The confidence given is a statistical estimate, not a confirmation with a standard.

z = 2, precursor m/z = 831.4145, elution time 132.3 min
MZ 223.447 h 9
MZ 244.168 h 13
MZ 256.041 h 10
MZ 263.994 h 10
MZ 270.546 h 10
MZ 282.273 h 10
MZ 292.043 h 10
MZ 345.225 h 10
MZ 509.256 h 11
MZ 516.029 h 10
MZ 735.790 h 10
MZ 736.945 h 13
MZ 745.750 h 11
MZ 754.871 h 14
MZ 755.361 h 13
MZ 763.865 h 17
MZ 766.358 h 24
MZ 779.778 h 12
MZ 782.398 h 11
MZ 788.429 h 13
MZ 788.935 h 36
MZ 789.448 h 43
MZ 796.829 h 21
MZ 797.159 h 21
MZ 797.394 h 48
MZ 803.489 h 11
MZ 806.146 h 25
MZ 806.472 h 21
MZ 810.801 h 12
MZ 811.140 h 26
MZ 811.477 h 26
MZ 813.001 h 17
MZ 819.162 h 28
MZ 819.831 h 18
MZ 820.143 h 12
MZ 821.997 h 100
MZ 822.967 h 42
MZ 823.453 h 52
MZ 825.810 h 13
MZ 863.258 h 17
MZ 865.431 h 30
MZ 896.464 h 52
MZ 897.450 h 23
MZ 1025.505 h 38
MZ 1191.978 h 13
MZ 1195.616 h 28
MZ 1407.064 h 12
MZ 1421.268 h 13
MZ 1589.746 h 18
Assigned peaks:
766.358,y7
865.431,y8
797.394,b7
896.464,b8
1025.505,b9
1195.616,b11
763.865,b14-18^2
Best match: IHDNFGIVEGLM[+15.9949]TTV
Certainty: very likely
Modifications: oxidation on M12; Chemical formula: C73H116N18O24S; Theoretical neutral mass: 1660.8131 Da; Mass error: +0.8 ppm; Cleavages seen: 4 of 14; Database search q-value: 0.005; From protein: Glyceraldehyde-3-phosphate dehydrogenase (GAPDH, P04406); Residues: 164-178; Species: Homo sapiens; Observed mass: 1660.814 Da; Order not shown by the fragments: I1-I7, G10-L11, M12-V15

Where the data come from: The sample was prepared from Homo sapiens. The sample: material: peripheral blood mononuclear cells; clinical group: acute myeloid leukemia; extract: HLA-bound peptides (immunoprecipitation). No digest: the peptides were measured without adding a protease. Which fragmentation method? CID.